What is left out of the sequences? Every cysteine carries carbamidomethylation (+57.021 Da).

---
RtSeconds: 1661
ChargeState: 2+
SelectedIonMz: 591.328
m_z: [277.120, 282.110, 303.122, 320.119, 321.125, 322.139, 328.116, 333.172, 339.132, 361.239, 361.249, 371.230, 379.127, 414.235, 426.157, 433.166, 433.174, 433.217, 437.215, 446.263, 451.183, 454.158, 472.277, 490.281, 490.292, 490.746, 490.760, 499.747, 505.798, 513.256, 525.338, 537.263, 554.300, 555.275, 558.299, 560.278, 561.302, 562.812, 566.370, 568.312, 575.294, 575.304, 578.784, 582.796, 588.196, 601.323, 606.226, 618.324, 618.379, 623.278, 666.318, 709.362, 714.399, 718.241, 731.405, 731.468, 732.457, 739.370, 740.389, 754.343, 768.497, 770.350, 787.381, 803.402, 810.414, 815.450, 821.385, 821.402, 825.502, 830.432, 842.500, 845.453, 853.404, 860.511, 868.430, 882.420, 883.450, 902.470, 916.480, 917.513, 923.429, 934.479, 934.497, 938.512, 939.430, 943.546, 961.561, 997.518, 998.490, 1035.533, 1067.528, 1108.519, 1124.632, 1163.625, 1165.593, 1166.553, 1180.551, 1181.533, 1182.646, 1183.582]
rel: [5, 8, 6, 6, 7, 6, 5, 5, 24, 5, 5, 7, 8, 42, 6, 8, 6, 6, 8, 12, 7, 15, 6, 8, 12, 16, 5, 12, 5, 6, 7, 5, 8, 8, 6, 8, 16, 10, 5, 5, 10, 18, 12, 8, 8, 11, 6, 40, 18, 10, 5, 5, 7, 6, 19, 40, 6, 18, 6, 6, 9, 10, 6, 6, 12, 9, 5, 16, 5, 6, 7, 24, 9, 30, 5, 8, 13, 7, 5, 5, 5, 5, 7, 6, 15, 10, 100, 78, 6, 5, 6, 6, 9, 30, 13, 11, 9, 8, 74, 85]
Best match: GYTELKELTK, confident, 99%
Molecular formula: C53H88N12O18; Share of listed intensity explained: 24%; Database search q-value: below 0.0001; From protein: Carboxypeptidase Q (D1632_09880, A0A3M7LAV1); Stretches of unproven order: none
Fragment ions: b3+ = 322.139 | y3+ = 361.249 | internal ELK = 371.230 | b4-H2O+ = 433.174 | b4+ = 451.183 | y4-H2O+ = 472.277 | y4+ = 490.292 | y9-NH3++ = 554.300 | y9++ = 562.812 | y5+ = 618.379 | y6+ = 731.468 | b7-H2O+ = 803.402 | b7+ = 821.402 | y7-H2O+ = 842.500 | y7+ = 860.511 | b8-H2O+ = 916.480 | b8+ = 934.479 | y8-H2O+ = 943.546 | y8+ = 961.561 | b9+ = 1035.533 | y9+ = 1124.632

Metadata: Organism(s): Chryseobacterium nematophagum. Conditions of this sample: material: culture supernatant (secreted proteins); time: overnight culture; extract: TCA precipitation. Enzyme: trypsin. Instrument: timsTOF HT.